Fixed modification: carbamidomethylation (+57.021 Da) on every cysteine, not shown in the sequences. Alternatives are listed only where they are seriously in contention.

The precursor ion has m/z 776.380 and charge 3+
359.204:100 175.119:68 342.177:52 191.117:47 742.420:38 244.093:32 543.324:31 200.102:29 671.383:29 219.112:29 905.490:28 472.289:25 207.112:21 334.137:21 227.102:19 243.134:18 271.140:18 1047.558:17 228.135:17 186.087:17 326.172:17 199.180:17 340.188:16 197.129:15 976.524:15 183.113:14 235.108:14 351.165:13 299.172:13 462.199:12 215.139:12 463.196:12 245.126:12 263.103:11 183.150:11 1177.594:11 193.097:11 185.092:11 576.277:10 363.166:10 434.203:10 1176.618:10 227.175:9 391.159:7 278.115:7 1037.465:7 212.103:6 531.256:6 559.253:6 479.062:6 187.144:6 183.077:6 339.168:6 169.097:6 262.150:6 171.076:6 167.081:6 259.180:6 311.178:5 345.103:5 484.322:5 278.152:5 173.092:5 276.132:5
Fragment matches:
175.119 y1
262.150 y2
359.204 y3
472.289 y4
543.324 y5
671.383 y6
742.420 y7
905.490 y8
976.524 y9
1047.558 y10
219.112 b2
334.137 b3
462.199 b4
245.126 y2-NH3
342.177 y3-NH3
228.135 y4-NH3 2+
191.117 a2
434.203 a4
167.081 int PS-H2O
185.092 int PS
200.102 int AQ
207.112 int AY-CO
215.139 int Q(+0.98)L-CO
235.108 int AY
243.134 int Q(+0.98)L
244.093 int DQ
263.103 int FD
271.140 int AQA
278.115 int GGY
299.172 int QIG
363.166 int YAQ
391.159 int FDQ
Ranked matches:
  AFDQIGGYGQ(+0.98)LEAAYAQAIPSR 0.80
  AFDQIGGYGQLEAAYAQAIPSR as its M+1 isotope 0.20
Protein: Sodium/mannose cotransporter SLC5A10 (SLC5A10, A0PJK1) | Residues: 214-235 | Neutral mass: 2326.118 Da

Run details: Organism(s): Homo sapiens. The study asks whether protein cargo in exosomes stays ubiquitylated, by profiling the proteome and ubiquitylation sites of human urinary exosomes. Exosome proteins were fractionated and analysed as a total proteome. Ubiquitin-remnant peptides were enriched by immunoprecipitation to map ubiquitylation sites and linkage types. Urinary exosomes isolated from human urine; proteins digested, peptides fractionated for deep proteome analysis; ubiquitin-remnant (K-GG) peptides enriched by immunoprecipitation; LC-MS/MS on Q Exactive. Recorded for this sample: material: urinary exosomes. Digestion was done with trypsin. Fragmentation type: HCD.